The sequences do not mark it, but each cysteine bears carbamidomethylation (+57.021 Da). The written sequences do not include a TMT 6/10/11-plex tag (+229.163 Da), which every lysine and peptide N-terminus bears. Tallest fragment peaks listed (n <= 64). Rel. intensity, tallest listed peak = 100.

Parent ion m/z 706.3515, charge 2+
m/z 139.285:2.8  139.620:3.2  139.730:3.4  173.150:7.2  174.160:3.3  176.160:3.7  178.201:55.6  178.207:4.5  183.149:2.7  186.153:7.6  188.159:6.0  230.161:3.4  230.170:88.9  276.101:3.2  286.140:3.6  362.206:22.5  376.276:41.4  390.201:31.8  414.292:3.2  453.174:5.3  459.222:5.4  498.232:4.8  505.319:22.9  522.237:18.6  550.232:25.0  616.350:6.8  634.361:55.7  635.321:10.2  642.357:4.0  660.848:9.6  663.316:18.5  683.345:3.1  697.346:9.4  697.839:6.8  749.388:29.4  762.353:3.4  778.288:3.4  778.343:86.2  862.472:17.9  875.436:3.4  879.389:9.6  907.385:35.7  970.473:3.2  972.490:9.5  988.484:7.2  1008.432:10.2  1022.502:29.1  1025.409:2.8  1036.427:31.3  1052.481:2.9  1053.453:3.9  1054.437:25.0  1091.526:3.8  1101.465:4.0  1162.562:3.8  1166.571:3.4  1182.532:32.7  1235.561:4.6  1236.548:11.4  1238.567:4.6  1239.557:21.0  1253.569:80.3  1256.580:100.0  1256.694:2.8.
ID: CCLDEEK, 99%
Calculated monoisotopic mass: 1410.6889 Da | Intensity explained: 56% | Bonds covered: 6 of 6 | Protein match: Aldehyde oxidase 3 (Aox3, G3X982) | Position in protein: 182-188 | Taxon: Mus musculus | Neutral mass: 1410.688 Da
Fragment annotation:
230.170: cleaved tag
362.206: a1
376.276: y1
390.201: b1
505.319: y2
522.237: a2
550.232: b2
616.350: y3-H2O
634.361: y3
635.321: a3
663.316: b3
697.346: parent-H2O++
697.839: parent-NH3++
749.388: y4
778.343: b4
862.472: y5
879.389: a5
907.385: b5
1008.432: a6
1022.502: y6
1036.427: b6

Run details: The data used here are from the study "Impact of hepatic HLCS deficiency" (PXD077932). Taxon: Mus musculus. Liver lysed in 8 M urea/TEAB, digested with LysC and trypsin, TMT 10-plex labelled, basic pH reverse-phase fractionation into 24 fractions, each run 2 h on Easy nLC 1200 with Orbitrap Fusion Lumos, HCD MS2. Recorded for this sample: run type: fraction series; material: liver; genotype: Hlcs floxed; time: 24 h fasted; tmt mix: eGFP-injected control and iCre-injected Hlcs liver knockout; fraction: 20. Digestion of the proteins employed trypsin. Fragment spectra were generated by HCD and measured on Orbitrap Fusion Lumos.